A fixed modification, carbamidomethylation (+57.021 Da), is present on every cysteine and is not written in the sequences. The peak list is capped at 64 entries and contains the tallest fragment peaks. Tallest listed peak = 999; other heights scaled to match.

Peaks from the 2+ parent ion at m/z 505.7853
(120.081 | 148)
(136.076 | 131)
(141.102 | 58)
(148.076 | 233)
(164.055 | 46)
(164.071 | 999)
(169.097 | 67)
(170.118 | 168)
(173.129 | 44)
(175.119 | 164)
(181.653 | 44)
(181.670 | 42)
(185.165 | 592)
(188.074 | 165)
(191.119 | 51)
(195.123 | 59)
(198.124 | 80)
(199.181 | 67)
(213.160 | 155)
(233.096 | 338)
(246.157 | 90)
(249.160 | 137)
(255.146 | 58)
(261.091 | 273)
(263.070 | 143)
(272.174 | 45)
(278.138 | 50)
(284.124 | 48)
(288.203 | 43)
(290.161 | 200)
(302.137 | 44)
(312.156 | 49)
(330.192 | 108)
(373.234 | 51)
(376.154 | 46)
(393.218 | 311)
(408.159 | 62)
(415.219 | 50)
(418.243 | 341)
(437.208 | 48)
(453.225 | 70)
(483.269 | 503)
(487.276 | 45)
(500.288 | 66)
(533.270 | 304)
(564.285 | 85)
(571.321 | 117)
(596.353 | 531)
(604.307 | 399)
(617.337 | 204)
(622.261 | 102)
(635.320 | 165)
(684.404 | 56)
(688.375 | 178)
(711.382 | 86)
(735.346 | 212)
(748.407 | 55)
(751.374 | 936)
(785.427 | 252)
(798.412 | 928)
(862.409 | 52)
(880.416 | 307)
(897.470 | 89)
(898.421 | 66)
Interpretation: LVSDIPNPR, probability 99%
Modifications: none; Chemical formula: C44H75N13O14; Mass error: +0.4 ppm; Intensity explained: 27%; Bond coverage: 6 of 8; Organism: Mycobacterium tuberculosis
Labelled peaks:
- 175.12: y1
- 185.17: a2
- 213.16: b2
- 255.15: y2-NH3
- 272.17: y2
- 284.12: int VSD-H2O
- 302.14: int VSD
- 415.22: b4
- 483.27: y4
- 596.35: y5
- 711.38: y6
- 798.41: y7
Likely also present: MEFADGSVR (2+), giving b2 261.09, b3 408.16, y4 418.24, y5 533.27, y6 604.31, y7 751.37, y8 880.42

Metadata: Taxonomy: Mycobacterium tuberculosis H37Rv. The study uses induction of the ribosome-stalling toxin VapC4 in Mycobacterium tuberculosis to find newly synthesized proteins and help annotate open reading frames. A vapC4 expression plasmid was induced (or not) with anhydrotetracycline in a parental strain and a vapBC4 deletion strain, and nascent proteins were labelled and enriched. The protein sample was treated with trypsin for digestion. These spectra were measured on Orbitrap Eclipse.